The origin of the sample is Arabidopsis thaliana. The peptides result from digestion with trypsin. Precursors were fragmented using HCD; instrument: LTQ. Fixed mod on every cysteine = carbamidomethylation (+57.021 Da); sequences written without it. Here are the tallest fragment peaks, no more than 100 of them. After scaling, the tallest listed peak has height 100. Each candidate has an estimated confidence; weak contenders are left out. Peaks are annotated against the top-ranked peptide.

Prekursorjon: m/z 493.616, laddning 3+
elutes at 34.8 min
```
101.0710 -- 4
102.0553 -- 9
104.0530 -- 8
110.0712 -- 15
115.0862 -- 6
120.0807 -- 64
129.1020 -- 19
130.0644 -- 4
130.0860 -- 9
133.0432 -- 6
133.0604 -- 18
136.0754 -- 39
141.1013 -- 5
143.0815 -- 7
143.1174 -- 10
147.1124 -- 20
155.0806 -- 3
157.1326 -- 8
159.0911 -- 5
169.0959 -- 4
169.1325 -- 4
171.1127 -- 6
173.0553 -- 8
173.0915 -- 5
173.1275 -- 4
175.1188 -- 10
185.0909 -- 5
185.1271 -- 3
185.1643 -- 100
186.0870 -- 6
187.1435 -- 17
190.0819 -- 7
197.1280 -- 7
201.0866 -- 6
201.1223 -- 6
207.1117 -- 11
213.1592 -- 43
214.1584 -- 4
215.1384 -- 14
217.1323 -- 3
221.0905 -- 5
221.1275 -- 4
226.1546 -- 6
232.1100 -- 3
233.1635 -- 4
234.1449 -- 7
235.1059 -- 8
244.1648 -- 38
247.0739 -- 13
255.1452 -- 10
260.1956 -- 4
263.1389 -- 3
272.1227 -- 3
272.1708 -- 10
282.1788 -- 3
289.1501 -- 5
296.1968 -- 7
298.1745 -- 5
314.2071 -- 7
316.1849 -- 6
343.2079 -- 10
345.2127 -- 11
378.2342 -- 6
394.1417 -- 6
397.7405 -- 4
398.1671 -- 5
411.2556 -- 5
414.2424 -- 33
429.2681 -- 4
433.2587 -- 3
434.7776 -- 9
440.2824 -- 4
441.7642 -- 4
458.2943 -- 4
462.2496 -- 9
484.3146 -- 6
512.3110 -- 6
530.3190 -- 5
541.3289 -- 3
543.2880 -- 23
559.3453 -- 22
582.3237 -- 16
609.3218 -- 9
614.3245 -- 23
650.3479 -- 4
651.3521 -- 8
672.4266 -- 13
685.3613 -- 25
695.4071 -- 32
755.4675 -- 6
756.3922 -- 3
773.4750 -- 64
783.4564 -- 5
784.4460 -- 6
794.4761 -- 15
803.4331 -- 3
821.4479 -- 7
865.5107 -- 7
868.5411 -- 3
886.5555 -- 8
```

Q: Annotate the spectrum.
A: 102.0553 -> E immonium, 141.1013 -> b3-H2O++, 169.0959 -> b2-NH3, 175.1188 -> y1, 255.1452 -> y2-NH3, 263.1389 -> y5-H2O++, 272.1227 -> internal AAE, 272.1708 -> y2, 282.1788 -> b3-NH3, 343.2079 -> y3, 397.7405 -> b8++, 433.2587 -> b9++, 543.2880 -> y5, 582.3237 -> b6, 614.3245 -> y6, 685.3613 -> y7, 695.4071 -> b7, 794.4761 -> b8, 865.5107 -> b9

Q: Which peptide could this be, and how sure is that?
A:
1) KGLDPALVAAEAAPR, near certain, 99%

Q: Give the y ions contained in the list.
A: y1, y2, y3, y5, y6 and y7.

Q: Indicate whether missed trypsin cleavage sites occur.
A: Missed after K1; count 1.

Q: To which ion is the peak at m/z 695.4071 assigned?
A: m/z 695.4071, ion b7, the first 7 residues (KGLDPAL), charge 1+.

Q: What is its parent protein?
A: Pectinesterase PPME1 (PPME1, Q84WM7), residues 51 to 65; it is shared, with other genes numbering 8.